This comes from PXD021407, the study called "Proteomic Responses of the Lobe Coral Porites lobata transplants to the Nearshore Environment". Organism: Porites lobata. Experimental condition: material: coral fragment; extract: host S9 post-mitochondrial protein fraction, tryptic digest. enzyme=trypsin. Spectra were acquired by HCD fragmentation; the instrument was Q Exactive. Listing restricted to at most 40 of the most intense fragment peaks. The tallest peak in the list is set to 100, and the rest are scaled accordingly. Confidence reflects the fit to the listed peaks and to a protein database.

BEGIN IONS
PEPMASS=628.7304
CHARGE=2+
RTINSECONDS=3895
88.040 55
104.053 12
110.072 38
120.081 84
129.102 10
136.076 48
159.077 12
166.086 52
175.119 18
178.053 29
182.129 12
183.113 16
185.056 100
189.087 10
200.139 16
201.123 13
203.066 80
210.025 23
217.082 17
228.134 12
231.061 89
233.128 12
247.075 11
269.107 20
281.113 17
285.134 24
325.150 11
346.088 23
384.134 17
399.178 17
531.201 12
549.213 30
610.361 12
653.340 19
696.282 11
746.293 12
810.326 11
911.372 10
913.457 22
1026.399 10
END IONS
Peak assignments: a1 (88.040), Imm-M (104.053), Imm-H (110.072), Imm-F (120.081), y1 (166.086), int. DT-CO (189.087), a2 (203.066), int. DT (217.082), b2 (231.061), int. MD (247.075), int. HM (269.107), y2 (281.113), int. FH (285.134), b3 (346.088), int. HMD (384.134), int. NFH (399.178), y4-H2O (531.201), y4 (549.213), y5 (696.282), y6 (810.326), y7 (911.372), y8 (1026.399)
Top hit: DDDTNFHMDF
Confidence: confident, 99%
Modified residues: none
Formula: C53H69N13O21S
Explained intensity: 62%
Measured neutral mass: 1255.446 Da